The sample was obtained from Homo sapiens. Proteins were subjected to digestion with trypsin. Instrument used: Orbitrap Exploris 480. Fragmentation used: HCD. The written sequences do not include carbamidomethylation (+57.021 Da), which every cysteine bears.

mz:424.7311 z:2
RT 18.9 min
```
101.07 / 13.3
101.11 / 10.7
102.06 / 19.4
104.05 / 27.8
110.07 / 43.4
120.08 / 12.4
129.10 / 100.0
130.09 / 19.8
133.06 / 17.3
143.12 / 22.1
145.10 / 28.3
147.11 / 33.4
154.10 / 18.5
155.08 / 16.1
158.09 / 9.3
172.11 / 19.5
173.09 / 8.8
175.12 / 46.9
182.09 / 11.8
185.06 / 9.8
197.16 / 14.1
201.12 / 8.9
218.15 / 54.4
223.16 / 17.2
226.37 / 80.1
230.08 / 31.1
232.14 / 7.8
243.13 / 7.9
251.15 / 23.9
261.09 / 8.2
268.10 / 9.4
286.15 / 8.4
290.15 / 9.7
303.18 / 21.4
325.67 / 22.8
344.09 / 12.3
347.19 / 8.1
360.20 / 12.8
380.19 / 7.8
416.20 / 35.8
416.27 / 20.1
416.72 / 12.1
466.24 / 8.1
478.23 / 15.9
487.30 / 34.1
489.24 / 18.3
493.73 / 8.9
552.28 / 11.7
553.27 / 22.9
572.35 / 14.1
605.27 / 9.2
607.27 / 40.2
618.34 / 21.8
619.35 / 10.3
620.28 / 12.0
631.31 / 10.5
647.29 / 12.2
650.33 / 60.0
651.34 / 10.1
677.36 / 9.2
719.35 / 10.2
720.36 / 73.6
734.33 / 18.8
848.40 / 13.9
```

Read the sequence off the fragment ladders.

The precursor ion at m/z 424.7311 carries charge 2+, so its neutral mass is 847.448 Da.

Take water plus a proton (19.018) as the start and read the y series from the C-terminus:
y1 147.11: +128.09 = K
y2 218.15: +71.04 = A
y3 347.19: +129.04 = E
y4 478.23: +131.04 = M
y5 607.27: +129.04 = E
y6 720.36: +113.09 = L/I
Going from the last y ion to the whole peptide (MH+): 128.09 = K

Matched to KLEMEAK, 847.447 Da calc. Telling L from I takes more than these masses.

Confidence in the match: very high, 99%
What each peak is:
101.11: a1
102.06: immonium E
104.05: immonium M
129.10: y1-18
130.09: y1-17
147.11: y1
201.12: y2-17
218.15: y2
347.19: y3
478.23: y4
607.27: y5
631.31: b5
720.36: y6